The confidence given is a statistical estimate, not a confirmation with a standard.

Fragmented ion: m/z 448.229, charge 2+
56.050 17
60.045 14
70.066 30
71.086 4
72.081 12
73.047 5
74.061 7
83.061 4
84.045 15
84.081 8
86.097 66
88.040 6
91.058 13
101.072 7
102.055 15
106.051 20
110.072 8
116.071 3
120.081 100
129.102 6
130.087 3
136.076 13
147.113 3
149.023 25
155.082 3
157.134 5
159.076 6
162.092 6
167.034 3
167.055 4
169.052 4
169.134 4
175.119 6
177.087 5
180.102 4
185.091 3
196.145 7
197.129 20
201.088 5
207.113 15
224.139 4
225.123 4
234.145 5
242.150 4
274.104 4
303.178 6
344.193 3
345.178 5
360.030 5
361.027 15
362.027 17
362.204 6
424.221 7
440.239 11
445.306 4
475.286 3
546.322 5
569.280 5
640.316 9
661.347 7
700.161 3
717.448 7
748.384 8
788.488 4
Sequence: FSDAIQSK
Estimated probability: 0.99
Mods: none | Intensity explained: 44% | Bond coverage: 7 of 7 | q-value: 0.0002 | Taxon: Homo sapiens | Measured neutral mass: 894.443 Da | Stretches of unproven order: none
Matched peaks: 60.045 is imm(S), 84.045 is imm(Q-17), 84.081 is imm(K-17), 86.097 is imm(L/I), 88.040 is imm(D), 101.072 is imm(Q), 120.081 is imm(F), 129.102 is y1-18, 130.087 is y1-17, 147.113 is y1, 207.113 is a2, 234.145 is y2, 274.104 is int. SDA, 344.193 is y3-18, 345.178 is y3-17, 362.204 is y3, 475.286 is y4, 546.322 is y5, 661.347 is y6, 748.384 is y7

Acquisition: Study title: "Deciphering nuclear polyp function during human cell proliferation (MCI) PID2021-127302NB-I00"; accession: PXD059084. The sample was obtained from Homo sapiens. The study asks how polyphosphate (polyP) controls nuclear speckle assembly in human cells. Proximity labelling adapted from Biotinylation by Antibody Recognition (BAR) was used in a human kidney cell line with a polyP-binding domain (PPBD) probe or an SRRM2 antibody, against controls, to find proteins near polyP and SRRM2. BAR proximity biotinylation; biotinylated proteins captured on streptavidin magnetic beads in PBS, on-bead trypsin digestion; label-free LC-MS/MS on a Q Exactive HF. Experimental condition: material: kidney cell line; extract: streptavidin pull-down of biotinylated proteins. enzyme=trypsin. The instrument in this experiment was Q Exactive HF.